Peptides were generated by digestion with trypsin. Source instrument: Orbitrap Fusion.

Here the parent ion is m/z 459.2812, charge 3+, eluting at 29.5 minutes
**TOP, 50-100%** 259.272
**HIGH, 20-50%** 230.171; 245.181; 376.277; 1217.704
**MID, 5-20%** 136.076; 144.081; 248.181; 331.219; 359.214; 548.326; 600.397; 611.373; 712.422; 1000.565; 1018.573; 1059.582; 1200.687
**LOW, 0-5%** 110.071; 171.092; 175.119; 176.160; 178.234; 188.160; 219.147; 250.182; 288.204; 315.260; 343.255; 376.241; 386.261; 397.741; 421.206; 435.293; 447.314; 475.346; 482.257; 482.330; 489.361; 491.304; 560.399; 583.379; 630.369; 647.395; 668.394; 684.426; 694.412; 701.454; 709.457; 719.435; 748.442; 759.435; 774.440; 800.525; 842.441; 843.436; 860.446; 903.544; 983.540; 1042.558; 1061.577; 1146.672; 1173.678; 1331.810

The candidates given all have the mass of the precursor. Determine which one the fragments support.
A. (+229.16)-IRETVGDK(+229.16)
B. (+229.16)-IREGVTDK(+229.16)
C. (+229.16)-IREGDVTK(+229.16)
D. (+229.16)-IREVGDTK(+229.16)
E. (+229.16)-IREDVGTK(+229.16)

(+229.16)-IRETVGDK(+229.16), candidate A.

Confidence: 0.99
Ions assigned: 230.171 [tag ion], 376.277 [y1+], 1000.565 [b7+], 548.326 [y3+], 611.373 [b3-NH3+], 712.422 [b4-NH3+], 482.330 [b2-NH3+], 343.255 [b1+], 630.369 [y4-NH3+], 315.260 [a1+], 647.395 [y4+], 491.304 [y2+], 748.442 [y5+], 250.182 [b2++], 983.540 [b7-NH3+]